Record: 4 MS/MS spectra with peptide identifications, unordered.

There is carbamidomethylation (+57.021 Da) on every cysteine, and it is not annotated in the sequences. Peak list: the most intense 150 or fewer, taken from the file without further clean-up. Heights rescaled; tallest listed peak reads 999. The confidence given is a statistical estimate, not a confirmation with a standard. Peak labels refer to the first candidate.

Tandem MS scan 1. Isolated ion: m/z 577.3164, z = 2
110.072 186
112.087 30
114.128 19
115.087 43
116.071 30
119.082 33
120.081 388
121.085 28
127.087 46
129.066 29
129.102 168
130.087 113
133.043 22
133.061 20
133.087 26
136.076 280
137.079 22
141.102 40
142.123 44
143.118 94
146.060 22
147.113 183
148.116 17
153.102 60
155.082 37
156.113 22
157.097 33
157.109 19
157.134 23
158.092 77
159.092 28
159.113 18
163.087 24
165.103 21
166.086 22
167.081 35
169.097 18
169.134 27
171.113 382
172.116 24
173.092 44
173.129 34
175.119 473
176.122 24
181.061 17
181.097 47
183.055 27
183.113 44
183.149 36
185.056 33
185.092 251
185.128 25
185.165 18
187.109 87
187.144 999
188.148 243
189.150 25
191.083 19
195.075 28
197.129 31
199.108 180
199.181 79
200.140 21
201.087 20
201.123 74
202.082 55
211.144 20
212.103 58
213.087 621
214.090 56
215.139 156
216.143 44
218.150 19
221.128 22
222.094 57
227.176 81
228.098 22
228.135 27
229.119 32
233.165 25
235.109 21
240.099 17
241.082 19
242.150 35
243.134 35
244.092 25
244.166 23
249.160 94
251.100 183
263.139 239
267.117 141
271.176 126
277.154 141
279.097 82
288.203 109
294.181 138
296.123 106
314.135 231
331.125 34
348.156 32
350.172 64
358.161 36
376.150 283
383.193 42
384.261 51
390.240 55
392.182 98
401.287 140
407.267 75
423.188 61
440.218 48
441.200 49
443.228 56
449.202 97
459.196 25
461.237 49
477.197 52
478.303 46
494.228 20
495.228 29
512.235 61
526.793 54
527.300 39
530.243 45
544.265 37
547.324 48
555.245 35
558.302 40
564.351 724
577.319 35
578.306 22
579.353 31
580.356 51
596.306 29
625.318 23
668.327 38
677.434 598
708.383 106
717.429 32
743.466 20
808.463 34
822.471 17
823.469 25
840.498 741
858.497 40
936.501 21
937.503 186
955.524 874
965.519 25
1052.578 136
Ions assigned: 112.087: immonium R-NH3 | 136.076: immonium Y | 137.079: immonium Y isotope | 157.109: y1-H2O+ | 158.092: y1-NH3+ | 171.113: a2+ | 172.116: a2+ isotope | 175.119: y1+ | 176.122: y1+ isotope | 181.097: b2-H2O+ | 185.092: internal PD-CO | 199.108: b2+ | 199.181: internal LL-CO | 213.087: internal PD | 214.090: internal PD isotope | 227.176: internal LL | 249.160: internal YI-CO | 251.100: internal DY-CO | 271.176: y2-NH3+ | 277.154: internal YI | 279.097: internal DY | 288.203: y2+ | 296.123: b3-H2O+ | 314.135: b3+ | 376.150: internal PDY | 384.261: y3-NH3+ | 390.240: internal IYL | 392.182: internal DYI | 401.287: y3+ | 440.218: internal YIY | 449.202: a4+ | 477.197: b4+ | 526.793: y8++ | 547.324: y4-NH3+ | 555.245: internal DYIY | 564.351: y4+ | 577.319: prec++ | 677.434: y5+ | 823.469: y6-NH3+ | 840.498: y6+ | 955.524: y7+ | 1052.578: y8+
Match: TPDYIYLLR
Match confidence: very high
Lower-ranked matches: none
PTMs: none; Neutral mass: 1152.618 Da

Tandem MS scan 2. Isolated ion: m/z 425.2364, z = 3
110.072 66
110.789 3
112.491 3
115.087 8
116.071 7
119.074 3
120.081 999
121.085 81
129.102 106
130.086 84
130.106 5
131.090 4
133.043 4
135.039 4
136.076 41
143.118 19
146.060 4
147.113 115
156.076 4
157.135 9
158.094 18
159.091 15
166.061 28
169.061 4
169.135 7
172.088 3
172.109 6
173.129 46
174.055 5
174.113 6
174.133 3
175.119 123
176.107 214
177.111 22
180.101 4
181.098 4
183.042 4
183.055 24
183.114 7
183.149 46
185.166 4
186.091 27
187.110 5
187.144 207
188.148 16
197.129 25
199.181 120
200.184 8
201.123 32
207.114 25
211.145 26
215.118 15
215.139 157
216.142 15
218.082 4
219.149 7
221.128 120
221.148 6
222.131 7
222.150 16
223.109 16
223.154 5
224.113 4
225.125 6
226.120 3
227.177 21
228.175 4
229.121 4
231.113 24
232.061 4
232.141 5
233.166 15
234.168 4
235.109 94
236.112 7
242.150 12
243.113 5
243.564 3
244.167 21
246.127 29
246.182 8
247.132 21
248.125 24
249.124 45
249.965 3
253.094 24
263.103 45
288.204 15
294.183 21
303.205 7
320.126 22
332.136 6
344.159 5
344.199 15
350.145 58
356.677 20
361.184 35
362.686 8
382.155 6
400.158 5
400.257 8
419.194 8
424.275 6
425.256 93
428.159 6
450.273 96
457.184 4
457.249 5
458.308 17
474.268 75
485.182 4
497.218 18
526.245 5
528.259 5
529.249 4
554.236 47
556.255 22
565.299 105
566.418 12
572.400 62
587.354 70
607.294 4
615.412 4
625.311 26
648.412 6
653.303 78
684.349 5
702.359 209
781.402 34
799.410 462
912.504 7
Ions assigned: 110.072: immonium H | 120.081: immonium F | 121.085: immonium F isotope | 129.102: y1-H2O+ | 130.086: y1-NH3+ | 130.106: y1-H2O+ isotope | 131.090: y1-NH3+ isotope | 147.113: y1+ | 183.149: internal IP-CO | 187.144: internal TL-CO | 188.148: internal TL-CO isotope | 197.129: internal TL-H2O | 199.181: internal LI-CO | 200.184: internal LI-CO isotope | 211.145: internal IP | 215.139: internal TL | 216.142: internal TL isotope | 221.128: a2+ | 222.131: a2+ isotope | 227.177: internal LI | 231.113: b2-H2O+ | 235.109: internal DF-CO | 236.112: internal DF-CO isotope | 246.182: y2+ | 249.124: b2+ | 253.094: internal HD | 263.103: internal DF | 303.205: y3+ | 320.126: internal DFG | 344.199: b3-H2O+ | 350.145: internal PHD | 419.194: internal DFGV | 450.273: y4+ | 457.184: internal HDFG | 497.218: internal PHDF | 554.236: internal PHDFG | 565.299: y5+ | 653.303: internal PHDFGV | 684.349: y6-H2O+ | 702.359: y6+ | 781.402: y7-H2O+ | 799.410: y7+ | 912.504: y8+
Match: FTLIPHDFGVK
Match confidence: very high
Lower-ranked matches: none
PTMs: none; Neutral mass: 1272.687 Da

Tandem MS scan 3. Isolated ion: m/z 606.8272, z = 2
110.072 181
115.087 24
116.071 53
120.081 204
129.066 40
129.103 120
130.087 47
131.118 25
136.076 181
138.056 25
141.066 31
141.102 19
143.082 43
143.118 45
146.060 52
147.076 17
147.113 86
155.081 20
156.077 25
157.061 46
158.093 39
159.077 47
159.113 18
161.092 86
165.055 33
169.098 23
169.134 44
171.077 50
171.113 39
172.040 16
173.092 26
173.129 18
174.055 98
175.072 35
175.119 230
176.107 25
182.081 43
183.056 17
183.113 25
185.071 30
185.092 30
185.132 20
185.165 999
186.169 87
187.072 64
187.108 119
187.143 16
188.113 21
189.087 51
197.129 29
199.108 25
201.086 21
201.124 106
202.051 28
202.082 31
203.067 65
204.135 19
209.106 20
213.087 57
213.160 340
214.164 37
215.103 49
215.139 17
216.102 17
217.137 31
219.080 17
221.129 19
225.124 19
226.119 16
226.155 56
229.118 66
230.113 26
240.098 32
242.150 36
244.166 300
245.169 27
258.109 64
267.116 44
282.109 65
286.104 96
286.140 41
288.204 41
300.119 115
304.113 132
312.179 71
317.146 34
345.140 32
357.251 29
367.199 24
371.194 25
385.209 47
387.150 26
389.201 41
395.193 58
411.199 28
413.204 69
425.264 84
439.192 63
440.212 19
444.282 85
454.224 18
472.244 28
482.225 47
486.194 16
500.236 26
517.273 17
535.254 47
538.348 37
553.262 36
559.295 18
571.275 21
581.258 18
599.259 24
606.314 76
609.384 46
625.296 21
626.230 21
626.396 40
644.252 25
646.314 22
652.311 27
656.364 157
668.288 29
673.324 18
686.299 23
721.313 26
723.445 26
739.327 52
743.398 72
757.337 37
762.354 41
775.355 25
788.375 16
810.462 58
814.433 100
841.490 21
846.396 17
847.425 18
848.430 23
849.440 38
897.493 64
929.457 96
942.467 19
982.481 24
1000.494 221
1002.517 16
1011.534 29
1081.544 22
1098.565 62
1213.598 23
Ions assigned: 129.103: y1-H2O+ | 130.087: y1-NH3+ | 147.113: y1+ | 185.165: a2+ | 186.169: a2+ isotope | 213.160: b2+ | 214.164: b2+ isotope | 226.155: y2-H2O+ | 244.166: y2+ | 245.169: y2+ isotope | 258.109: internal ADA | 282.109: internal SPD-H2O | 286.140: internal VAD | 300.119: internal SPD | 345.140: internal ADAS | 357.251: y3+ | 387.150: internal SPDS | 413.204: internal PDSL | 444.282: y4+ | 656.364: y6+ | 743.398: y7+ | 814.433: y8+ | 929.457: y9+ | 982.481: y10-H2O+ | 1000.494: y10+ | 1081.544: y11-H2O+
Match: LVADASPDSLPK
Match confidence: very high
Lower-ranked matches: none
PTMs: none; Neutral mass: 1211.640 Da

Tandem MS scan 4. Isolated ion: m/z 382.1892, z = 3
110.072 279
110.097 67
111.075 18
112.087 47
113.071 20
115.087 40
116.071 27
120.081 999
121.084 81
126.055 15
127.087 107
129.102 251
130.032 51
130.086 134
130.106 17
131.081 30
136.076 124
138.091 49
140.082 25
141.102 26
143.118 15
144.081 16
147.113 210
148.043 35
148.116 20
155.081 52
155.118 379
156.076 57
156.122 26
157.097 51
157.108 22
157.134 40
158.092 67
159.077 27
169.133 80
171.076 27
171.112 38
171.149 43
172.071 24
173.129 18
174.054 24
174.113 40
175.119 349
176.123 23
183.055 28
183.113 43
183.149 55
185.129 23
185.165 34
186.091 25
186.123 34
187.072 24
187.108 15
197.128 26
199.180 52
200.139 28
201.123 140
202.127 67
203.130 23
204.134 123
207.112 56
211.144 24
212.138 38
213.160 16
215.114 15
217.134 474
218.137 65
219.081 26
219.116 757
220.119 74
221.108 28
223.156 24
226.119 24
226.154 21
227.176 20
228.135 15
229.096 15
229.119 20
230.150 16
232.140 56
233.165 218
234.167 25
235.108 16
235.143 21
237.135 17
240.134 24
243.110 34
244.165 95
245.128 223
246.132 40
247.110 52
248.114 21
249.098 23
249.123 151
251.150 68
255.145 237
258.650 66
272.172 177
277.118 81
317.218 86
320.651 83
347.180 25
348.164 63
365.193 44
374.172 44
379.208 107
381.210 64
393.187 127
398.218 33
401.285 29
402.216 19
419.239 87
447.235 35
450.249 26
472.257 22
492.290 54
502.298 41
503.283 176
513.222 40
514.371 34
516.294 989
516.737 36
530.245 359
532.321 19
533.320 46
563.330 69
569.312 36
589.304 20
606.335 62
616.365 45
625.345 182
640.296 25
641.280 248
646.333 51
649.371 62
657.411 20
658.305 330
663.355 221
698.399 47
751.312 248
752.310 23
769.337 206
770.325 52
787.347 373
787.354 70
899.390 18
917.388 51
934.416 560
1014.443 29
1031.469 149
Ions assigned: 110.072: immonium H | 111.075: immonium H isotope | 112.087: immonium R-NH3 | 120.081: immonium F | 121.084: immonium F isotope | 157.108: y1-H2O+ | 158.092: y1-NH3+ | 175.119: y1+ | 176.123: y1+ isotope | 183.149: a2+ | 211.144: b2+ | 374.172: internal PFE | 393.187: y2+ | 513.222: y3-NH3+ | 530.245: y3+ | 640.296: y4-H2O+ | 641.280: y4-NH3+ | 658.305: y4+ | 769.337: y5-H2O+ | 770.325: y5-NH3+ | 787.347: y5+ | 917.388: y6-NH3+ | 934.416: y6+ | 1014.443: y7-NH3+ | 1031.469: y7+
Match: LPFEQHW[Dioxidation]R
Match confidence: high
Lower-ranked matches: none
PTMs: dioxidation on W7; Neutral mass: 1143.546 Da

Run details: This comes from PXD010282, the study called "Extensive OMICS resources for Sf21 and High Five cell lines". Organisms in this study: Spodoptera frugiperda and Trichoplusia ni. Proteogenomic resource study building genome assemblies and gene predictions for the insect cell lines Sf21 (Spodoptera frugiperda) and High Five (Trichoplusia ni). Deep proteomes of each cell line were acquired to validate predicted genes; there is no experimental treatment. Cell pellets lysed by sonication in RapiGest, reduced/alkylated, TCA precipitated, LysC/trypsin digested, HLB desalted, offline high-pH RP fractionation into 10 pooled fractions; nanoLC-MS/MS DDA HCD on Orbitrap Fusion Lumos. Protein cleavage by trypsin. Fragments with a clear isotope pattern were recalculated as singly charged ions.